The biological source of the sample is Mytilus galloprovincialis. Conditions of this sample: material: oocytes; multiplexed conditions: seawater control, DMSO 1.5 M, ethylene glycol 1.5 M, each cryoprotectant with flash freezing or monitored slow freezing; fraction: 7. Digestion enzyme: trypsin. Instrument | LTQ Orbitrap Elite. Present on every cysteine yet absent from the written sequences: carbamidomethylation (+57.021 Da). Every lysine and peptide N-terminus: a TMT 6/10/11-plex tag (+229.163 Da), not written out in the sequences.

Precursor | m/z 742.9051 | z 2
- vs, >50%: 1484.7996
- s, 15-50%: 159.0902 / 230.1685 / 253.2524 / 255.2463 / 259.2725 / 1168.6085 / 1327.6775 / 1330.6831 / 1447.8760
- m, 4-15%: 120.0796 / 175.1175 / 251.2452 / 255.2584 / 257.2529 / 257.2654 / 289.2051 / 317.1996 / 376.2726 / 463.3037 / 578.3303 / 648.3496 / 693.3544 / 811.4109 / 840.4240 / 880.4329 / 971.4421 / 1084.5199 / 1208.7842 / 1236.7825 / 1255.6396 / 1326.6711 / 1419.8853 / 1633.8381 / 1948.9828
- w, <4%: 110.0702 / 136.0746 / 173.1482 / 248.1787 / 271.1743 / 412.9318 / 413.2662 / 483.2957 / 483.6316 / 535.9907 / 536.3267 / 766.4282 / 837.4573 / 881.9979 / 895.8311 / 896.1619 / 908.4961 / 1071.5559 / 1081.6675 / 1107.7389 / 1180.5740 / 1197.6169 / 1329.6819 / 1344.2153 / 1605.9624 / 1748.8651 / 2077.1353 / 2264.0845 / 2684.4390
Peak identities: 175.1175 = y1, 837.4573 = y6, 908.4961 = y7, 1071.5559 = y8, 1168.6085 = y9, 317.1996 = b1, 648.3496 = b4, 811.4109 = b5, 971.4421 = b6, 1084.5199 = b7, 1197.6169 = b8, 271.1743 = y2-NH3, 289.2051 = a1, 1484.7996 = precursor, 136.0746 = imm. Y, 230.1685 = cleaved tag
Proposed peptide: SPYAYCLLIR [strong, 90%]
Mods: only the fixed ones; Formula: C66[13C]4H110N15[15N]O17S; Calculated monoisotopic mass: 1483.8060 Da; Backbone bonds with an ion: 9 of 9; Source protein: Coatomer subunit gamma (MGAL_10B001934, A0A8B6BSR2); Residues: 225-234; Protein's organism: Mytilus galloprovincialis; Residues the ladder does not order: none